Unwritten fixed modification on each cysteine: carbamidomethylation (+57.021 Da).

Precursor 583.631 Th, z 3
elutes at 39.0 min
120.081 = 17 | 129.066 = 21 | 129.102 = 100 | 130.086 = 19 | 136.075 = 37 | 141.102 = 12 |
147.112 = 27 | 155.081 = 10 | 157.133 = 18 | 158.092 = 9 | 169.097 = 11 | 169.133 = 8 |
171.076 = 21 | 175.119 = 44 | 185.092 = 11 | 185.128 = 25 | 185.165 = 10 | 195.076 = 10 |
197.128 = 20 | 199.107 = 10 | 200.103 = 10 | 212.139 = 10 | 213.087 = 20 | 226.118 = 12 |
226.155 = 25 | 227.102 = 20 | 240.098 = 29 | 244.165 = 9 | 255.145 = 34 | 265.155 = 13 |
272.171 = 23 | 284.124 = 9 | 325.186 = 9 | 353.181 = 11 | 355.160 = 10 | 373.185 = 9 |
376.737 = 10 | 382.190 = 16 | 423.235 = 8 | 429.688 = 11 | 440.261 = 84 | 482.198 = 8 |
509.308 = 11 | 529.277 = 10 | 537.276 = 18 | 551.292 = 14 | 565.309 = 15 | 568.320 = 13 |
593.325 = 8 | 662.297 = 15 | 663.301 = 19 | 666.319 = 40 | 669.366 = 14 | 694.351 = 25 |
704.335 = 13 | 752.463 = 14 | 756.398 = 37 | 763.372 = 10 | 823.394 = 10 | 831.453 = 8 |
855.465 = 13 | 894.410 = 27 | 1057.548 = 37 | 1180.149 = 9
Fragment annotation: {"175.119": "y1 +R", "272.171": "y2 +P", "440.261": "y4 +PA", "568.320": "y5 +Q", "669.366": "y6 +T", "756.398": "y7 +S", "855.465": "y8 +V", "185.128": "b2 +AL", "537.276": "b5 +SHQ", "666.319": "b6 +E", "763.372": "b7 +P", "382.190": "b7(2+)", "894.410": "b8 +M", "158.092": "y1-NH3", "255.145": "y2-NH3", "423.235": "y4-NH3", "551.292": "y5-NH3", "373.185": "b7-H2O(2+)", "157.133": "a2", "244.165": "a3", "355.160": "int. QEP", "482.198": "int. SHQE"}
Interpretation: ALSHQEPMVSTQPAPR
Estimated confidence: very strong
Other contenders: none found
Mods: none
Calculated monoisotopic mass: 1747.8676 Da
Cleavages seen: 11 of 15
From protein: RAS protein activator like-3 (RASAL3, Q86YV0)
Position in protein: 49-64
Neutral mass: 1747.871 Da
Residues whose order the peaks leave open: A1-L2, S3-Q5, P13-A14

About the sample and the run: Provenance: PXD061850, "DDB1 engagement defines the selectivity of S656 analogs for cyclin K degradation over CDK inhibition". Taxonomy: Homo sapiens. Sample conditions: strain: OCI-AML5; material: cells. The digest was prepared with trypsin. Instrument used: Q Exactive HF. Fragmentation used: HCD.